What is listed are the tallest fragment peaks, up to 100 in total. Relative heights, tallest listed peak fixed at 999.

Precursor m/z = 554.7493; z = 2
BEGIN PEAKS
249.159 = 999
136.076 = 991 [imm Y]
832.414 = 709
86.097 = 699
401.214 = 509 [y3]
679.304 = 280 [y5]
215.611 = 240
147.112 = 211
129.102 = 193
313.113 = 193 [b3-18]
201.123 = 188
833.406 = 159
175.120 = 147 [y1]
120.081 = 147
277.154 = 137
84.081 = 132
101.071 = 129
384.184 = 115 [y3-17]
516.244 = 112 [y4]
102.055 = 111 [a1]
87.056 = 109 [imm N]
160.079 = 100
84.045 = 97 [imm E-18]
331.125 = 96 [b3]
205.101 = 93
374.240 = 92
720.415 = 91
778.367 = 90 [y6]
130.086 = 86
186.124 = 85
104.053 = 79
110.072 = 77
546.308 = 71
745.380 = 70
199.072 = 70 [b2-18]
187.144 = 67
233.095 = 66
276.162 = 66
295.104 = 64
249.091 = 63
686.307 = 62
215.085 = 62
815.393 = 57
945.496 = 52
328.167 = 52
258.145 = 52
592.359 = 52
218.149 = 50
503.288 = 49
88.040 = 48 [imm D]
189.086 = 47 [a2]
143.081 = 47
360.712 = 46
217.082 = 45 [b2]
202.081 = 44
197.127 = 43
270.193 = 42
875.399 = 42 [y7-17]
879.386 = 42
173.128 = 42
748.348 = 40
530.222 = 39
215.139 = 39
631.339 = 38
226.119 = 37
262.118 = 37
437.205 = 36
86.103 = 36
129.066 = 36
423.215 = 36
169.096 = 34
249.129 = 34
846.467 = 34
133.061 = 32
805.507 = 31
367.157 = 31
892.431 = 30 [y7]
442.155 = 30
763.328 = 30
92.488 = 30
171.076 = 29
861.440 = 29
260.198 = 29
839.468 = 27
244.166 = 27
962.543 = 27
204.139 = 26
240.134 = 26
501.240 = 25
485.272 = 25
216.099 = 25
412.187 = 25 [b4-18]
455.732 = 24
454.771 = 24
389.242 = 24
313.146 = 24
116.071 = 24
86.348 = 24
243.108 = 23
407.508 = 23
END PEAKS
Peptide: ESNVYDPER
ID confidence: 0.99
Calculated monoisotopic mass: 1107.4833 Da | Mass error: +0.7 ppm | Observed mass: 1107.484 Da

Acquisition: Peptides were produced with trypsin as the protease. Fragmentation: HCD; instrument: Q Exactive HF-X.